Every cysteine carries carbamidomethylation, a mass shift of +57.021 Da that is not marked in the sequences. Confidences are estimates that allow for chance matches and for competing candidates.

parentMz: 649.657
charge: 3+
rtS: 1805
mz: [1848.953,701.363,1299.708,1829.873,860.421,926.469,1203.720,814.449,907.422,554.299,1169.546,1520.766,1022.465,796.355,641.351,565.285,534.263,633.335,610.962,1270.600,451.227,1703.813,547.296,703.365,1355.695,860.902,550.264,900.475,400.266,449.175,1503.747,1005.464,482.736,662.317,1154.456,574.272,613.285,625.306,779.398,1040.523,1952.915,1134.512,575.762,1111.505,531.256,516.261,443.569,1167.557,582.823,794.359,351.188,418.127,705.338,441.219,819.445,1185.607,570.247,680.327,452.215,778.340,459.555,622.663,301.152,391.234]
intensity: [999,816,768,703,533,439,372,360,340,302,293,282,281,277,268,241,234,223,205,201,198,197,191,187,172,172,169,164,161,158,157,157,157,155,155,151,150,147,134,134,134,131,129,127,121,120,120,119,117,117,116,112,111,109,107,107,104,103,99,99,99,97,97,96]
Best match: VQEAHLTE[-18.0106]DQIFYFPK
Confidence in the match: 35%
Lower-ranked matches: VQEAHLTED[-18.0106]QIFYFPK, probability 30%; VQE[-18.0106]AHLTEDQIFYFPK, probability 10%; VQEAHLT[-18.0106]EDQIFYFPK, probability 10%
Localization is not certain.
Assignments for the first candidate:
y5(2+) 351.188
y3 391.234
internal EAHL 451.227
y4 554.299
y5 701.363
b7 779.398
y6 814.449
y14(2+) 860.421
b9 1005.464
y8-17 1040.523
b14 1703.813
y15-18 1829.873

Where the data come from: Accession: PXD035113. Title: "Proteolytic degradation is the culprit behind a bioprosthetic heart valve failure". The sample was obtained from Homo sapiens. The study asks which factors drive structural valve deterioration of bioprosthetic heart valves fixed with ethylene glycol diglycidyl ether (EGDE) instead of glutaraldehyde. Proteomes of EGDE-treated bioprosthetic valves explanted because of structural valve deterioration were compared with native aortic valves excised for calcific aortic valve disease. The digesting enzyme was trypsin. Instrument of acquisition: maXis.